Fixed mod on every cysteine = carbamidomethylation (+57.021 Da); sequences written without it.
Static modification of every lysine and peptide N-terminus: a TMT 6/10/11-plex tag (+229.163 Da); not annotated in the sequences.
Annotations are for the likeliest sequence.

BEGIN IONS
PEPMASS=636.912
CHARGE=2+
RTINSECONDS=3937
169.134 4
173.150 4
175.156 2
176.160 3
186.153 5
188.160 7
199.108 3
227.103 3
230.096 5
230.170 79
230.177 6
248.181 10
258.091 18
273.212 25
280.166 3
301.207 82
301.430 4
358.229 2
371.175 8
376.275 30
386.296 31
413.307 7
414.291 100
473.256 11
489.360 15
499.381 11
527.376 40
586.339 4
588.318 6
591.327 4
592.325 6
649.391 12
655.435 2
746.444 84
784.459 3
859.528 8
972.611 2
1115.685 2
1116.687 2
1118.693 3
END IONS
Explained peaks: 376.275 y1+; 489.360 y2+; 649.391 y3+; 746.444 y4+; 859.528 y5+; 972.611 y6+; 301.207 b1+; 414.291 b2+; 527.376 b3+; 784.459 b5+; 273.212 a1+; 386.296 a2+; 499.381 a3+; 230.096 int. PC-CO; 258.091 int. PC; 371.175 int. LPC; 230.170 whole tag
Proposed peptides:
1. AILPCIK 45%
2. AIIPCIK 25%
3. AILPCLK 25%
I/L variants: identical fragment masses.
Observed mass: 1271.809 Da

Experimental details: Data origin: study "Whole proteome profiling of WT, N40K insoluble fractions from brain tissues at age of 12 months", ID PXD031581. Sample from Mus musculus. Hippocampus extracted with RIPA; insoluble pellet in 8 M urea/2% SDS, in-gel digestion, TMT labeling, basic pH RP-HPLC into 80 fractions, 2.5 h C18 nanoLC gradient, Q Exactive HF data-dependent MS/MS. Experimental condition: run type: fraction series; material: hippocampus; time: 12 months of age; extract: RIPA-insoluble fraction (8 M urea, 2% SDS); tmt mix: wild type and N40K transgenic; fraction: 33. Protease: trypsin. Instrument used: Q Exactive HF. Fragmentation used: HCD.